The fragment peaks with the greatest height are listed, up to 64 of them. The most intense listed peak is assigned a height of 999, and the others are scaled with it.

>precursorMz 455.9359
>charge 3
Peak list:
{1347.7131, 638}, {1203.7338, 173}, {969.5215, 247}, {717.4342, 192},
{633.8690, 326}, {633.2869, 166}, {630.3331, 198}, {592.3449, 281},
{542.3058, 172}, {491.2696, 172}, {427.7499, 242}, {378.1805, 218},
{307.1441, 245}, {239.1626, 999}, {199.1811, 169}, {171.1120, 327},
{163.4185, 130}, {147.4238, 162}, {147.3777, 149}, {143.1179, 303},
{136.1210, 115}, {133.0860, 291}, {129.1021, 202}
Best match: VALLDHLLLAC[+57.0215]K [0.99]
Modifications: carbamidomethylation on C11
Elemental formula: C62H108N16O16S
Precursor mass error: +0.6 ppm
Intensity explained: 40%
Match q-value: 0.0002
Protein match: Lysosomal-trafficking regulator (LOC113497450, A0A7E5VWT8)
Residues: 1911-1922
Observed mass: 1364.786 Da
Ions assigned: y2 307.1441 | y3 378.1805 | y4 491.2696 | y6 717.4342 | y7^2+ 427.7499 | y8 969.5215 | y11^2+ 633.8690 | b2 171.1120 | y1-H2O 129.1021 | a2 143.1179

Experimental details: The study's record names Spodoptera frugiperda and Trichoplusia ni. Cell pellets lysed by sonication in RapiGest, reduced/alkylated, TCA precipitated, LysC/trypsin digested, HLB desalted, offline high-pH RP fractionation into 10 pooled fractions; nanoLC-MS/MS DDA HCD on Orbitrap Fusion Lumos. Digest: trypsin. Processing: isotope clusters collapsed and converted to charge 1; other peaks left as measured.